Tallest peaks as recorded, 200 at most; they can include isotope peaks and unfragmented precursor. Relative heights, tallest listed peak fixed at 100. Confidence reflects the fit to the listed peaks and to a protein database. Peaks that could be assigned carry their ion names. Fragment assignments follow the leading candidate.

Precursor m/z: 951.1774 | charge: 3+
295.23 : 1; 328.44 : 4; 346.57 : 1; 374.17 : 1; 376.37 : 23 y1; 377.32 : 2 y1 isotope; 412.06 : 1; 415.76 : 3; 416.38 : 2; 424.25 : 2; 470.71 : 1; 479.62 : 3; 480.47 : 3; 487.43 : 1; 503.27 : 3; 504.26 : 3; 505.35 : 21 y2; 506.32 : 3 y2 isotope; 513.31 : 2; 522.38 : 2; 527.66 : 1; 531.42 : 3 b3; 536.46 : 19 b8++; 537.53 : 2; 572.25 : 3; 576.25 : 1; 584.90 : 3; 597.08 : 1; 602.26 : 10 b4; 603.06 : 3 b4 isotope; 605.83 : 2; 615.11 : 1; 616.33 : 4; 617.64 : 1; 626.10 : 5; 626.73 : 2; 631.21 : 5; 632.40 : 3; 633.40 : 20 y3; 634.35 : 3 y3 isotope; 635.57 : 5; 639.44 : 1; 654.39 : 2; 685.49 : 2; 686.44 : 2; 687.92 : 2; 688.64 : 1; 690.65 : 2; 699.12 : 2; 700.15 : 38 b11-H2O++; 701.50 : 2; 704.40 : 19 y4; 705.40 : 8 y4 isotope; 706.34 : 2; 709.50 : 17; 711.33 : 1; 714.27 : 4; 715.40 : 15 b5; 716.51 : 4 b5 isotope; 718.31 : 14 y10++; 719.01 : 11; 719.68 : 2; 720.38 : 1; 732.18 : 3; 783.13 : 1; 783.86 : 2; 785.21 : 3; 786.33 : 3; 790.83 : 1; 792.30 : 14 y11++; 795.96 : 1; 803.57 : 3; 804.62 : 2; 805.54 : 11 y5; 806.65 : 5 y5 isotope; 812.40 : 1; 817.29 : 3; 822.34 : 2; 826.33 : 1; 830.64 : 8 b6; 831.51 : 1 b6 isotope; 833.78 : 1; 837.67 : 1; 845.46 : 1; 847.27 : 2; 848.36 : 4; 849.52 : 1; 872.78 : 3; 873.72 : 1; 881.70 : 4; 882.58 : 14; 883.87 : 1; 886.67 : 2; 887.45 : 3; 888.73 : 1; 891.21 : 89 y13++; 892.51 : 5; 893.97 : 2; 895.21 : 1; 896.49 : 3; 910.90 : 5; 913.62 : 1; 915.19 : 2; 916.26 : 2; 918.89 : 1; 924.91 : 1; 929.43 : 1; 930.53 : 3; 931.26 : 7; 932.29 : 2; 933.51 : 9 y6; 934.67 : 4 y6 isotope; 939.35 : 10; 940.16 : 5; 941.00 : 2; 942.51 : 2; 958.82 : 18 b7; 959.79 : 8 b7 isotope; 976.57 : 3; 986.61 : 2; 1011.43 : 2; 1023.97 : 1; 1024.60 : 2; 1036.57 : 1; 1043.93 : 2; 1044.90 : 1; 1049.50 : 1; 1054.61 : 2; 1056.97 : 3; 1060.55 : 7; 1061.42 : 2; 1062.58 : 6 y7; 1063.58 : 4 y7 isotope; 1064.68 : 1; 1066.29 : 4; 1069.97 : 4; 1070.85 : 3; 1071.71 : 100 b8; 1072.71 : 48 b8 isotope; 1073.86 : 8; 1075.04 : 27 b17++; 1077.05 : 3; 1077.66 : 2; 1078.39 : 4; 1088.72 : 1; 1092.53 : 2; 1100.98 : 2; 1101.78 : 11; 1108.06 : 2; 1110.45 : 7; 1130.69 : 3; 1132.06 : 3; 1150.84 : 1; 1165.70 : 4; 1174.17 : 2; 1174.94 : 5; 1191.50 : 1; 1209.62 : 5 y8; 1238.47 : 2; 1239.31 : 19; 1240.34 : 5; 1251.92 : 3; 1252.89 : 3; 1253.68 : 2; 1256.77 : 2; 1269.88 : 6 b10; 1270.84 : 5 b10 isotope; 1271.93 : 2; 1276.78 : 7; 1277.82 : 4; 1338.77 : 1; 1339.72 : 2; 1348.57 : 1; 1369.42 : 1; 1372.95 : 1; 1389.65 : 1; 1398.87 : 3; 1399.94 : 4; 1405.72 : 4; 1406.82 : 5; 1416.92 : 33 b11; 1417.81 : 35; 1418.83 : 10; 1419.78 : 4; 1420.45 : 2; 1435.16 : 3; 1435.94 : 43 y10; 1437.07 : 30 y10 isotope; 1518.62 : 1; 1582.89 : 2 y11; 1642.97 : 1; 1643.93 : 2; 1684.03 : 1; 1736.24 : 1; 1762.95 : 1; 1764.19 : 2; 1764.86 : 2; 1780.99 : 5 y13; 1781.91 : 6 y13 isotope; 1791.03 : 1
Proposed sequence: [+229.1629]-LSTAIDQLPTFPEFEQTAQEK[+229.1629]
Reliability: almost certain
Calculated monoisotopic mass: 2850.5057 Da | Bond coverage: 16 of 20 | From protein: CDK5 regulatory subunit-associated protein 3 (PAPYR_170, A0ABQ8UWW2) | Location: 58-78 | Measured neutral mass: 2850.510 Da | Stretches of unproven order: L1-T3, P9-T10, P12-E13

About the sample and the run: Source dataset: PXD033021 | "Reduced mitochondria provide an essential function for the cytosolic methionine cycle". This sample is of Paratrimastix pyriformis origin. Peptides were produced with trypsin as the protease. The spectra come from Orbitrap Fusion, and fragmentation was by CID. Fragment masses are of low resolution, good to about 0.5 m/z.